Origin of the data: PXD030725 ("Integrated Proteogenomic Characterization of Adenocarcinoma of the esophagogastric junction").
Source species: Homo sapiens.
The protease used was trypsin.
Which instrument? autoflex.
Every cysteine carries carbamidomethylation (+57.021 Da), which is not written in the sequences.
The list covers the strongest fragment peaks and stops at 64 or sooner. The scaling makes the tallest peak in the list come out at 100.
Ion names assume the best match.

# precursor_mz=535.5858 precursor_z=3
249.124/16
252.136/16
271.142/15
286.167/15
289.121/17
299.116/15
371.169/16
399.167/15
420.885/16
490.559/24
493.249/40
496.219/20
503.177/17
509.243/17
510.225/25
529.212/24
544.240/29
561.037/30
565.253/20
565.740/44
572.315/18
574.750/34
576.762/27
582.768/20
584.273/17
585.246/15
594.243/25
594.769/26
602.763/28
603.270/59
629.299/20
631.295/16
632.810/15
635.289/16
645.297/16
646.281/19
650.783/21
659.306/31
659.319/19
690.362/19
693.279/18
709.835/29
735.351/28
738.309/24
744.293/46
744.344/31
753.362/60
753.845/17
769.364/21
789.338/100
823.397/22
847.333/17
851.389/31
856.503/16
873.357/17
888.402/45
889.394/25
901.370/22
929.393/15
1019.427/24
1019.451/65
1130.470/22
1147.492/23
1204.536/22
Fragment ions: 789.338 (y6); 888.402 (y7); 1019.451 (y8); 510.225 (y8^2+); 1147.492 (y9); 1204.536 (y10); 602.763 (y10^2+); 659.306 (y11^2+); 709.835 (y12^2+); 753.362 (y13^2+); 1130.470 (y9-NH3); 565.253 (y9-H2O^2+); 565.740 (y9-NH3^2+); 594.243 (y10-NH3^2+); 650.783 (y11-NH3^2+); 744.344 (y13-H2O^2+)
Proposed sequence: VSTLGQMVNMHMEK
Confidence: 99%
Chemical formula: C66H113N19O21S3
Share of listed intensity explained: 36%
Bonds covered: 8 of 13
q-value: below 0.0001
Protein: ABI gene family member 3 (ABI3, Q9P2A4)
Neutral mass: 1603.736 Da